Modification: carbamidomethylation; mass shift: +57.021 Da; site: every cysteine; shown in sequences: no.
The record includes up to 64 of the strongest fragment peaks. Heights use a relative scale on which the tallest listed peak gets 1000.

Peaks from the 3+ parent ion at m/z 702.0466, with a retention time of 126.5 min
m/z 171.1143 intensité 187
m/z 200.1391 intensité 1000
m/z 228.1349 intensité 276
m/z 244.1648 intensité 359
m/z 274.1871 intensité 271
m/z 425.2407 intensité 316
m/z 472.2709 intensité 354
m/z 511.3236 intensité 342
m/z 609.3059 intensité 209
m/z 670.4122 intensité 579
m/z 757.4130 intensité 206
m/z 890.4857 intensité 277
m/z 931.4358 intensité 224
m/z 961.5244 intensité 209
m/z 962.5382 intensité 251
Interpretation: LGAGFIVALTGDVM(+15.99)TMPGLPK (35%) or LGAGFIVALTGDVMTM(+15.99)PGLPK (25%)
Measured neutral mass: 2103.118 Da
What each peak is under the best match: y2 (244.1648), y5 (511.3236), b2 (171.1143)

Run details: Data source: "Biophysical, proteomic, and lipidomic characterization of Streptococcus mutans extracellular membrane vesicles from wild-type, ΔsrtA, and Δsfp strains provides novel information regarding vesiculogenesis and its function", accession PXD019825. The origin of the sample is Streptococcus mutans serotype C. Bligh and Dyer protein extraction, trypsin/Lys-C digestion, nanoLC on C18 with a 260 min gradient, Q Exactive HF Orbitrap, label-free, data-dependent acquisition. Sample details: material: cytoplasmic membrane; medium: Terleckyj defined medium; genotype: srtA deletion. Protease: trypsin. The instrument used was Q Exactive HF.